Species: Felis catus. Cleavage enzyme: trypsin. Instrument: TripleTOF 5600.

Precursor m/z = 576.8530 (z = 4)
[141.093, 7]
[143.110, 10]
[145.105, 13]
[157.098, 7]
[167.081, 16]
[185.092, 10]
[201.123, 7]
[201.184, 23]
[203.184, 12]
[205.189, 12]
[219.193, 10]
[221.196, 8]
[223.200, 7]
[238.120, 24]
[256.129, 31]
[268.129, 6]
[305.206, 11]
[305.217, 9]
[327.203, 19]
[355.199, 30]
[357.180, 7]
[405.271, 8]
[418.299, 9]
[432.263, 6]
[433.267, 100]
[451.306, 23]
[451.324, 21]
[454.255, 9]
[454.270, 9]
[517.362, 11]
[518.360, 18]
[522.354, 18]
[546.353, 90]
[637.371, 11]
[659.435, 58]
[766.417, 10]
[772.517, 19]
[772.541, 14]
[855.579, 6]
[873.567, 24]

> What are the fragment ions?
y1 = 451.324; y2 = 522.354; y3 = 637.371; y4 = 766.417; b1 = 433.267; b2 = 546.353; b3 = 659.435; b4 = 772.517; b5 = 873.567; a1 = 405.271; a2 = 518.360; int PS-CO = 157.098; int PS-H2O = 167.081; int PS = 185.092; int PSA-H2O = 238.120; int PSA = 256.129

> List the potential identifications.
(+304.21)-QLLLTPSAVVIVEDAK(+304.21) (firm)

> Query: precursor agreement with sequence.
Theoretical m/z = 576.8554, thus error = -4.2 ppm.

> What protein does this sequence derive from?
Myosin IC (MYO1C, A0ABI8ALD7), residues 947 to 962.

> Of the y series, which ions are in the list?
y1, y2, y3 and y4.

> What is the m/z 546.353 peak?
That's b2 at m/z 546.353, in other words the first 2 residues (QL), charge 1+.